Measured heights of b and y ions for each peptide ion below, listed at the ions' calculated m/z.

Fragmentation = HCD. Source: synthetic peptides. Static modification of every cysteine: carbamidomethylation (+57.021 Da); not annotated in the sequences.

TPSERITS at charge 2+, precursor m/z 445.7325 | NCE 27
106.0499 ... 4 y1
199.1077 ... 12 b2
207.0975 ... 5 y2
342.6874 ... 9 b6 2+
393.2112 ... 3 b7 2+
395.2087 ... 100 y7 2+
476.2827 ... 4 y4
605.3253 ... 11 y5
684.3675 ... 7 b6
692.3574 ... 70 y6
789.4101 ... 21 y7

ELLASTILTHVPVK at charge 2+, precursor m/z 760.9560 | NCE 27
147.1128 ... 18 y1
243.1339 ... 88 b2
246.1812 ... 3 y2
343.2340 ... 100 y3
356.2180 ... 50 b3
427.2551 ... 20 b4
442.3024 ... 23 y4
504.3160 ... 3 y9 2+
514.2871 ... 7 b5
547.8320 ... 12 y10 2+
579.3613 ... 15 y5
583.3506 ... 29 y11 2+
615.3348 ... 7 b6
639.8926 ... 68 y12 2+
680.4090 ... 40 y6
696.4347 ... 9 y13 2+
728.4189 ... 7 b7
793.4930 ... 55 y7
841.5029 ... 3 b8
906.5771 ... 34 y8
942.5506 ... 3 b9
1007.6248 ... 38 y9
1079.6095 ... 11 b10
1094.6569 ... 76 y10
1165.6940 ... 66 y11
1178.6780 ... 38 b11
1278.7780 ... 24 y12
1374.7991 ... 6 b13

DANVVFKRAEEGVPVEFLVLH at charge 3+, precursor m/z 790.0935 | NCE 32
156.0768 ... 100 y1
187.0713 ... 12 b2
269.1608 ... 42 y2
301.1143 ... 37 b3
368.2292 ... 9 y3
400.1827 ... 28 b4
477.2764 ... 33 y8 2+
481.3133 ... 3 y4
499.2511 ... 8 b5
565.8013 ... 3 b10 2+
628.3817 ... 6 y5
630.3226 ... 3 b11 2+
646.3195 ... 2 b6
658.8333 ... 4 b12 2+
708.3675 ... 12 b13 2+
756.8939 ... 3 b14 2+
757.4243 ... 15 y6
806.4281 ... 5 b15 2+
856.4927 ... 5 y7
861.9805 ... 5 y15 2+
870.9494 ... 16 b16 2+
935.5147 ... 18 y16 2+
944.4836 ... 17 b17 2+
953.5455 ... 28 y8
985.0489 ... 23 y17 2+
1001.0256 ... 7 b18 2+
1034.5831 ... 5 y18 2+
1050.5598 ... 5 b19 2+
1415.7278 ... 9 b13

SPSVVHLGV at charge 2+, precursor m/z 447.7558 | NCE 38
118.0863 ... 12 y1
175.1077 ... 23 y2
185.0921 ... 99 b2
272.1241 ... 16 b3
288.1918 ... 14 y3
304.1635 ... 5 b6 2+
371.1925 ... 10 b4
389.2163 ... 1 b8 2+
404.2398 ... 18 y8 2+
425.2507 ... 100 y4
470.2609 ... 9 b5
524.3191 ... 26 y5
607.3198 ... 5 b6
623.3875 ... 10 y6
710.4196 ... 32 y7
720.4039 ... 3 b7
807.4723 ... 1 y8

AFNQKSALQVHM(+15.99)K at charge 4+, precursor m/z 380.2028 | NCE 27
147.1128 ... 27 y1
216.1072 ... 4 y3 2+
219.1128 ... 29 b2
265.6414 ... 4 y4 2+
294.1482 ... 63 y2
329.6707 ... 14 y5 2+
386.2127 ... 37 y6 2+
395.8851 ... 7 y10 3+
421.7313 ... 14 y7 2+
431.2071 ... 91 y3
433.8994 ... 77 y11 3+
465.2473 ... 48 y8 2+
482.9222 ... 88 y12 3+
529.2948 ... 90 y9 2+
530.2755 ... 100 y4
593.3240 ... 26 y10 2+
650.3455 ... 48 y11 2+
658.3341 ... 58 y5
676.3413 ... 33 b6
747.3784 ... 6 b7
771.4182 ... 21 y6
842.4553 ... 6 y7
929.4873 ... 26 y8